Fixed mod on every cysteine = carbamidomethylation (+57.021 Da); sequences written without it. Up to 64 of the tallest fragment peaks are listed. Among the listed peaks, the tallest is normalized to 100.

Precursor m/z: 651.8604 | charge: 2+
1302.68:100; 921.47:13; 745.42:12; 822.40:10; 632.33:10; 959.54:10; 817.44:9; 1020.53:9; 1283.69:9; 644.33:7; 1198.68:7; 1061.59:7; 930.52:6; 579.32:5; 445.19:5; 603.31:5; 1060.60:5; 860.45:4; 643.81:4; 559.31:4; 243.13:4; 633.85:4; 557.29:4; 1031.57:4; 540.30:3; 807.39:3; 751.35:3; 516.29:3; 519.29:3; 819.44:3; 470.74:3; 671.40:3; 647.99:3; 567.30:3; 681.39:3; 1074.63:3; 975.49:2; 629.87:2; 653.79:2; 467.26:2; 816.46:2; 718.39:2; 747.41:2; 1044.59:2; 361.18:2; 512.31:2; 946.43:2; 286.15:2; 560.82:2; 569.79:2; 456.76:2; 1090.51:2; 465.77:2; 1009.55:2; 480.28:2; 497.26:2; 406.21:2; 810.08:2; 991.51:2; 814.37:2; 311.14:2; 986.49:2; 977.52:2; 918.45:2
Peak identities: 632.33 y5; 745.42 y6 +L; 959.54 y7 +K[+86.0368]; 480.28 y7²⁺; 1060.60 y8 +T; 243.13 b2 +EI; 671.40 b5 +TK[+86.0368]L; 540.30 b4-H2O
Suggested sequence: EITK[+86.0368]LNEELK 0.40
Measured neutral mass: 1301.706 Da

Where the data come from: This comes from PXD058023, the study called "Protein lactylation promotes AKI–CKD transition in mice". The sample was taken from Mus musculus. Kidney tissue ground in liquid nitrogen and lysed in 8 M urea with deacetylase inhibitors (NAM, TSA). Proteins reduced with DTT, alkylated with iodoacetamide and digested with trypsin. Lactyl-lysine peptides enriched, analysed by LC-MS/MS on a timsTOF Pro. Recorded for this sample: material: kidney. The sample was digested using trypsin. MS used: timsTOF Pro. Charge deconvolution was applied to those fragments whose charge was readable.